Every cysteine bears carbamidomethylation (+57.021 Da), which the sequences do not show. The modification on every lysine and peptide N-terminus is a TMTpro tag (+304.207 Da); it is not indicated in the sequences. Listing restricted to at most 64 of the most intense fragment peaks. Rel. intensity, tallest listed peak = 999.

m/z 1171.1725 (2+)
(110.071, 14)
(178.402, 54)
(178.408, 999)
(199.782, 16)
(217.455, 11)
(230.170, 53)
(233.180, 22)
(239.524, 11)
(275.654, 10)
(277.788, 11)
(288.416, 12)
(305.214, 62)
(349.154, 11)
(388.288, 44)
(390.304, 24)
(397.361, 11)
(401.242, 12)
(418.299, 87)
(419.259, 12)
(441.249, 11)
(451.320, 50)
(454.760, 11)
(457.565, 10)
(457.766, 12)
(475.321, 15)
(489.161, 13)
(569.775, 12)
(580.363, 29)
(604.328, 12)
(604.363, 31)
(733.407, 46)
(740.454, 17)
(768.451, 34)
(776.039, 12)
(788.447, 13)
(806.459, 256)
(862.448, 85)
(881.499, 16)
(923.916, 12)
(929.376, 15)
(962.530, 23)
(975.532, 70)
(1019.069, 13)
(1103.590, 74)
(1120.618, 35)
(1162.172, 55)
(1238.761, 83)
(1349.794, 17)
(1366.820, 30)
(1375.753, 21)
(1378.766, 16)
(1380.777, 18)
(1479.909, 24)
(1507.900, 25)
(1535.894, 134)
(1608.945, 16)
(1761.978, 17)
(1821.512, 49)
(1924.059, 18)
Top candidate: IGEEEIQKPEEK
Conf.: 99%
Mods: only the fixed ones; Mass error: -2.3 ppm; Intensity explained: 46%; Organism: Homo sapiens; Precursor neutral mass: 2340.330 Da; Order not fixed by the main ion series: P9-E10
Marked peaks: intact tag (305.214), a1 (390.304), b1 (418.299), y1 (451.320), b2 (475.321), y2 (580.363), b3 (604.363), b4 (733.407), y7++ (740.454), b8++ (768.451), y4-H2O (788.447), y4 (806.459), b5 (862.448), b10++ (881.499), y11++ (962.530), b6 (975.532), b7 (1103.590), precursor-H2O++ (1162.172), y5 (1238.761), y6-NH3 (1349.794), y6 (1366.820), y7 (1479.909), a8 (1507.900), b8 (1535.894), y8 (1608.945), b10 (1761.978), y11 (1924.059)

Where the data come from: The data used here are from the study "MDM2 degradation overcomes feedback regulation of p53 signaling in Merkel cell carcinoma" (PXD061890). Sample species: Homo sapiens. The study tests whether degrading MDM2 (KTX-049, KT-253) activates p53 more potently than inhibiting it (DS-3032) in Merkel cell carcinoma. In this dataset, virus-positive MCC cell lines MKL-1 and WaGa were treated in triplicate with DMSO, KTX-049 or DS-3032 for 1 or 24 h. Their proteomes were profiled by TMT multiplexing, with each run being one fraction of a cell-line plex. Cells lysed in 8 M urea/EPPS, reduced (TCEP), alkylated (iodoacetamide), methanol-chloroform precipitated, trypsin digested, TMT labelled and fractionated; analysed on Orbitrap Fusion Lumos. Digestion: trypsin. MS/MS on Orbitrap Fusion Lumos, fragmentation by HCD.